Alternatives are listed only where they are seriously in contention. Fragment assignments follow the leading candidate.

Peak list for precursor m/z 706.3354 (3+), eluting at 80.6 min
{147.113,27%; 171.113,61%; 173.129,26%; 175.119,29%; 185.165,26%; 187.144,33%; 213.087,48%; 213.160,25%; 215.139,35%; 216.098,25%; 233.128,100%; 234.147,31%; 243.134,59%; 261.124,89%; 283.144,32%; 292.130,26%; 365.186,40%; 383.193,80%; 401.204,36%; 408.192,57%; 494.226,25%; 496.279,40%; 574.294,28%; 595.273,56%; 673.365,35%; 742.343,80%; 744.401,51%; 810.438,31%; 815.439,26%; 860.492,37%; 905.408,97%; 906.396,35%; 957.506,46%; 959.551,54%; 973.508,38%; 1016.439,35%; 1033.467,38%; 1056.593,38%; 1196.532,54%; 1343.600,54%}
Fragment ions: 147.113 y1 +K | 234.147 y2 +S | 365.186 y3 +M | 494.226 y4 +E | 595.273 y5 +T | 742.343 y6 +F | 905.408 y7 +Y | 1033.467 y8 +Q | 1196.532 y9 +Y | 1343.600 y10 +F | 171.113 b2 +GI | 401.204 b4 +ET | 1016.439 y8-17 | 383.193 b4-18 | 496.279 b5-18 | 187.144 internal TI-28 | 215.139 internal TI | 233.128 internal PY-28 | 243.134 internal IE | 261.124 internal PY | 292.130 internal YQ | 408.192 internal PYF
Suggested sequence: GIETIPYFYQYFTEMSK
Estimated probability: 0.99
Mods: none; Precursor error: -0.9 ppm; Backbone bonds with an ion: 12 of 16; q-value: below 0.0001

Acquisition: The sample was prepared from Maribacter sp. MAR_2009_72. Recorded for this sample: strain: MAR_2009_72 (DSM 29384); material: cells; medium: HaHa_100V with 0.3 g/L casamino acids; treatment: galactose; dose: 2 g/L; time: harvest at OD600 0.25. Protease for the digest: trypsin. Instrument: Q Exactive HF; fragmentation: HCD.